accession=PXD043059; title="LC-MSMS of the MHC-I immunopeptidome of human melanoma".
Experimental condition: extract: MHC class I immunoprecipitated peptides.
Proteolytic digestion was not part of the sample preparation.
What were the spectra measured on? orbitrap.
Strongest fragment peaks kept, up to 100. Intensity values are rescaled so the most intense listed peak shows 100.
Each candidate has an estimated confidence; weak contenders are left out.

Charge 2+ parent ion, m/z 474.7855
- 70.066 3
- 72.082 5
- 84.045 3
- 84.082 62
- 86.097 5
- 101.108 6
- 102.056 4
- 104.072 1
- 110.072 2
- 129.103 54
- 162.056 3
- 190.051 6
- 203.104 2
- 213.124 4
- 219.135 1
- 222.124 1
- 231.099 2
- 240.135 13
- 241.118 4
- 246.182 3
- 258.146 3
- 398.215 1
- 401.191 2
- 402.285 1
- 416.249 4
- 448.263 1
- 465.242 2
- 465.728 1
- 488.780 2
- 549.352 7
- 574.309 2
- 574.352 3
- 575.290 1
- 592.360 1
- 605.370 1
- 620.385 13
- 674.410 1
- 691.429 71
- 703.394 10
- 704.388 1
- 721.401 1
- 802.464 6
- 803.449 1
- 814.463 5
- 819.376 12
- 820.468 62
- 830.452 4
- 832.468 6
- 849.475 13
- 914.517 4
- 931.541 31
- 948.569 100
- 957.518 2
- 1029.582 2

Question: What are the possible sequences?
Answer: KEAAFRKV - 99%

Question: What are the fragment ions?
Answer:
- V immonium, 72.082
- E-H2O immonium, 84.045
- K-NH3 immonium, 84.082
- a1, 101.108
- E immonium, 102.056
- b2-H2O, 240.135
- b2-NH3, 241.118
- y2, 246.182
- b2, 258.146
- y3, 402.285
- b7++, 416.249
- y4, 549.352
- y5, 620.385
- y6-NH3, 674.410
- y6, 691.429
- b6, 703.394
- y7-H2O, 802.464
- y7-NH3, 803.449
- b7-NH3, 814.463
- y7, 820.468
- precursor, 948.569

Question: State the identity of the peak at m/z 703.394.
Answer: m/z 703.394 is due to b6, that is, the first 6 residues (KEAAFR), charge 1+.

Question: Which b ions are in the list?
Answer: b2, b6 and b7.

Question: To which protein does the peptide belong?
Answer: E3 ubiquitin-protein ligase HERC2 (HERC2, O95714), residues 4396 to 4403.

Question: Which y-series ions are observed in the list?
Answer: y2, y3, y4, y5, y6 and y7.